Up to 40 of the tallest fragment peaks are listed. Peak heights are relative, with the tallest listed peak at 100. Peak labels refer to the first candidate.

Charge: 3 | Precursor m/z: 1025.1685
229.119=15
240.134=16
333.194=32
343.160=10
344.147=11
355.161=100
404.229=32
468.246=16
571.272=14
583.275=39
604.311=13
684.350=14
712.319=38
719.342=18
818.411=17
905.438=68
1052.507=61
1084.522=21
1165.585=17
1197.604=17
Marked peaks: 333.194 -> y2; 404.229 -> y3; 604.311 -> y5; 719.342 -> y6; 818.411 -> y7; 905.438 -> y8; 1052.507 -> y9; 1165.585 -> y10; 229.119 -> b2; 344.147 -> b3; 571.272 -> b5; 684.350 -> b6; 1084.522 -> b10; 1197.604 -> b11; 240.134 -> int PAA; 343.160 -> int DLN; 355.161 -> int PAAD; 468.246 -> int PAADL; 583.275 -> int PAADLD
ID: VEDLNLDGLDIPAADLDELFSVDAEAWK (firm)
Modified residues: none
Precursor error: +0.7 ppm
Stretches of unproven order: V1-E2, L4-N5, D7-D10, P12-E18, A24-E25, W27-K28

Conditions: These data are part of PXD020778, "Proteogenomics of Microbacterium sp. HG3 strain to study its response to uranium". Sample from Microbacterium sp. Proteins were separated by SDS-PAGE, gel bands were excised and digested with trypsin, and peptides were analysed by nanoLC-MS/MS with a 180-min gradient on a Q Exactive HF. Experimental condition: strain: HG3. The protease here was trypsin. The instrument used was Q Exactive HF.